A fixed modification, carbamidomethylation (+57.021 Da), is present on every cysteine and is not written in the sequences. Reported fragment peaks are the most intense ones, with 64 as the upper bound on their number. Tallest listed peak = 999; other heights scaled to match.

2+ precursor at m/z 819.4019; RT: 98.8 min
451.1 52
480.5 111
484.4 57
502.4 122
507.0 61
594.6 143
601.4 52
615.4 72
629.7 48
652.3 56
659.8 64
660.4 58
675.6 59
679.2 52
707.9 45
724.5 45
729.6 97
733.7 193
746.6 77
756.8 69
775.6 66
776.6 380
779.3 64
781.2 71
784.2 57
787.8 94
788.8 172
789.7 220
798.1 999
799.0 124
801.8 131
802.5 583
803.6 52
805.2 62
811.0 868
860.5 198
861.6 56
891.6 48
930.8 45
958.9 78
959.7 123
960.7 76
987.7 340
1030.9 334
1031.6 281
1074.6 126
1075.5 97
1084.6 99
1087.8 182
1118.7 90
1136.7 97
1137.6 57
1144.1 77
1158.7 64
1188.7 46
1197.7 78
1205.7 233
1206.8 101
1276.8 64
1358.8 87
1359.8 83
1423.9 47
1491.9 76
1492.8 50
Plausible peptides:
#1 [+43.0058]-EYDIDVMNLQRAK (85%)
Mass error: +0.8 ppm
Backbone bonds with an ion: 9 of 12
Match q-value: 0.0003
Protein: NADH dehydrogenase (ahpF, P42974)
Residues: 275-287
Order taken from the database: Y2-D3, Q10-A12
Peaks accounted for: 451.1: b3; 480.5: y8++; 484.4: y4-H2O; 502.4: y4; 594.6: y10++; 615.4: y5; 679.2: b5; 729.6: y6; 733.7: y12++; 860.5: y7; 861.6: y7 isotope; 891.6: b7-H2O; 959.7: y8; 960.7: y8 isotope; 1074.6: y9; 1075.5: y9 isotope; 1118.7: b9-H2O; 1136.7: b9; 1137.6: b9 isotope; 1491.9: b12; 1492.8: b12 isotope

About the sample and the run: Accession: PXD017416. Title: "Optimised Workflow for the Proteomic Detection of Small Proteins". Sample: Bacillus subtilis subsp. subtilis str. 168. Experimental condition: strain: 168 trp+; material: cells; extract: Lys-C digest; method: LTQ Orbitrap Elite, CID. The fragments were produced by CID. The fragment scans are low resolution (about ±0.5 m/z).